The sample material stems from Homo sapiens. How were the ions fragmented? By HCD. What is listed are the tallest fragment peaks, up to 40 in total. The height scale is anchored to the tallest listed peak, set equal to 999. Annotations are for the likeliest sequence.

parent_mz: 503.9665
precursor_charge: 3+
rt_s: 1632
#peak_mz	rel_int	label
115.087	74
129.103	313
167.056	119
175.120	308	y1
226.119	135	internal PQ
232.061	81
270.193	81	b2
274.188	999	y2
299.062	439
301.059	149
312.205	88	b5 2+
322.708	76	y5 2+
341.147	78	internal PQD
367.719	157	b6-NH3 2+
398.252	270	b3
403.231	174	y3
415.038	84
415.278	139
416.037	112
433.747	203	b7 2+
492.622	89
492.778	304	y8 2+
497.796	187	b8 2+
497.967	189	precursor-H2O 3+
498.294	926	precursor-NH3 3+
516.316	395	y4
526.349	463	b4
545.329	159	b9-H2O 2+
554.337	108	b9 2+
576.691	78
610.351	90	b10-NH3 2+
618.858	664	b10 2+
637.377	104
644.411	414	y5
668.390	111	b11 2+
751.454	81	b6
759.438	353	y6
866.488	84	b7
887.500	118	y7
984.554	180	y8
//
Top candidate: RLQKPQDKLEVR, confident, 99%
Mass error: -0.7 ppm | Protein's organism: Homo sapiens | Precursor neutral mass: 1508.878 Da | Order taken from the database: R1-L2